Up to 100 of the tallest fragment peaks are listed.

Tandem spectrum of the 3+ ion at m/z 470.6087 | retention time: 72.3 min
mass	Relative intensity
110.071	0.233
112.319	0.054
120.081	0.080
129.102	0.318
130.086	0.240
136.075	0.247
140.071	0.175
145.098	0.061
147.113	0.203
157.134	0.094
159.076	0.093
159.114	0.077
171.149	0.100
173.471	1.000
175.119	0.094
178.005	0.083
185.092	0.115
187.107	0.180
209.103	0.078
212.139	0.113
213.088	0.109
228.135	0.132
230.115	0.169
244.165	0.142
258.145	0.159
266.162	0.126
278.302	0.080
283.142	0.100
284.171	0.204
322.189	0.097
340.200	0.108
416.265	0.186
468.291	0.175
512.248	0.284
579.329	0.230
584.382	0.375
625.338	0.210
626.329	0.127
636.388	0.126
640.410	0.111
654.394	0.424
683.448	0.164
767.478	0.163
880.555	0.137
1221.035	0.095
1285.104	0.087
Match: QTATQLLK[Carboxymethyl]LAHK
ID confidence: more likely than not
Measured neutral mass: 1408.804 Da
Fragment matches: y1 +K at 147.113; y2 +H at 284.171; y4 +LA at 468.291; y5 +K[Carboxymethyl] at 654.394; y6 +L at 767.478; y7 +L at 880.555; b2 +QT at 230.115; y1-H2O at 129.102; y1-NH3 at 130.086; y2-H2O at 266.162; b2-NH3 at 213.088; b3-H2O at 283.142; b5-H2O at 512.248; b6-H2O at 625.338; internal LAH at 322.189; imm(H) at 110.071

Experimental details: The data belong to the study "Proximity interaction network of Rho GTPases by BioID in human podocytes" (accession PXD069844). The sample originates from Homo sapiens. The protease used was trypsin. Spectrometer: Orbitrap Fusion.